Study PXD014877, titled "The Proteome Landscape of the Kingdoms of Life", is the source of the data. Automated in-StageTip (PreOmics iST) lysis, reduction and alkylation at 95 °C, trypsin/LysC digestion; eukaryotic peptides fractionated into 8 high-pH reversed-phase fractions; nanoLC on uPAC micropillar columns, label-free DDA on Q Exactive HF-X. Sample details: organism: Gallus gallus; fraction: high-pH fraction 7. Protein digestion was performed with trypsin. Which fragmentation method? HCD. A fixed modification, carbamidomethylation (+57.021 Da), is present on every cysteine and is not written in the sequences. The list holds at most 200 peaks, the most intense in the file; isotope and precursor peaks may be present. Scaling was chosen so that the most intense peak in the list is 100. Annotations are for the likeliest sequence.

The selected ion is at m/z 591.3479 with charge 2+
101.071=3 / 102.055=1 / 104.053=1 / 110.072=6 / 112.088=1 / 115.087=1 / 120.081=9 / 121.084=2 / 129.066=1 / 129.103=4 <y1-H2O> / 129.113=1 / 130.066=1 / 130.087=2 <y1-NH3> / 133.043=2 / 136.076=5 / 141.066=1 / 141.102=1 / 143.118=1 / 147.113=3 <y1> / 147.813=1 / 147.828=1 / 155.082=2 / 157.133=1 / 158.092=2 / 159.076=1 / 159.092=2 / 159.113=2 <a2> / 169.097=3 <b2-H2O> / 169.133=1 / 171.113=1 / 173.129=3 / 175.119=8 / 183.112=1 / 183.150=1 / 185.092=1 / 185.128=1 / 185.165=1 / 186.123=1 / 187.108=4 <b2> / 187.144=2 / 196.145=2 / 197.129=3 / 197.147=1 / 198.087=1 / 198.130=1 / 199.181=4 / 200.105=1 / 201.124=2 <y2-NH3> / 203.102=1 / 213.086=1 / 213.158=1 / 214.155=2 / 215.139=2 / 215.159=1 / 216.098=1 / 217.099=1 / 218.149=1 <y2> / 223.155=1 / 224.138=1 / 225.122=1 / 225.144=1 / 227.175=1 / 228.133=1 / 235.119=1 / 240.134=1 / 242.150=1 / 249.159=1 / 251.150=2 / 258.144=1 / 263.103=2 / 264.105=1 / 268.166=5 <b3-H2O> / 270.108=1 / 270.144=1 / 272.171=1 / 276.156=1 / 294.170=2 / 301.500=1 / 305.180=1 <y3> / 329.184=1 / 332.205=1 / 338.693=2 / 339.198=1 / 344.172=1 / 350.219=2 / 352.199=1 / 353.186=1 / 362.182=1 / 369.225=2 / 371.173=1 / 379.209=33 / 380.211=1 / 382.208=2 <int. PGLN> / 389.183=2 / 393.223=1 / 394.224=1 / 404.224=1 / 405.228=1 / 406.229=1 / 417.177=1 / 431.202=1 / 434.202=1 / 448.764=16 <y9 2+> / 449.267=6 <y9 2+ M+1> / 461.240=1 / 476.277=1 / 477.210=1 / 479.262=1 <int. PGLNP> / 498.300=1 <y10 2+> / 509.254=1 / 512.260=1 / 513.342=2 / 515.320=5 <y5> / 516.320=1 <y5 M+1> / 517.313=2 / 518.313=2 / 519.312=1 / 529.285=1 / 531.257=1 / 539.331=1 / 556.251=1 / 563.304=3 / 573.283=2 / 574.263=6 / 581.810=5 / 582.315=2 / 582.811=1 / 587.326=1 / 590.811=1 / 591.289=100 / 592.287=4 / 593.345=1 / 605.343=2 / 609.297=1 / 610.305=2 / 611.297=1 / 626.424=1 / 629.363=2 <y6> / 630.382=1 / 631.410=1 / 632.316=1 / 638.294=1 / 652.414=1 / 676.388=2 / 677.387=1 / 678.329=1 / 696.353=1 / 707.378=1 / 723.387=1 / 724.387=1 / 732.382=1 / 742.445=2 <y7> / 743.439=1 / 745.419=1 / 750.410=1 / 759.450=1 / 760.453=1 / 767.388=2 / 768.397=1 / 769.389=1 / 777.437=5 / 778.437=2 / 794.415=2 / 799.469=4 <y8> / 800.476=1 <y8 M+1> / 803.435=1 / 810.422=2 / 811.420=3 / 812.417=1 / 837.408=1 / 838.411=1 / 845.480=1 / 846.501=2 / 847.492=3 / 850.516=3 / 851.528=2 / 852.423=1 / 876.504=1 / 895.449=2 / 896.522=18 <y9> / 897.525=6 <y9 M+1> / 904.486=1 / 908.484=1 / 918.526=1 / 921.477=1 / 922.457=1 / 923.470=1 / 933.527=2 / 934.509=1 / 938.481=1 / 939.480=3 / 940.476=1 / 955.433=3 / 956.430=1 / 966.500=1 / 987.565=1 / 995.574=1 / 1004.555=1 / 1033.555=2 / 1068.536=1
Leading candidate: VSVPGLNPISAK, very strong
Modified residues: none
Chemical formula: C53H92N14O16
Calculated monoisotopic mass: 1180.6816 Da
Mass error: -0.3 ppm
Explained intensity: 20%
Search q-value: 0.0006
Species: Gallus gallus
Likely co-fragmented peptide: HIVVSCAAGVTISSIEK/3 at m/z 590.99, with b2 251.150, y2 276.156, b3 350.219, y5 563.304, y6 676.388, b6 696.353, b7 767.388, y7 777.437, y8 876.504, b9 895.449, y9 933.527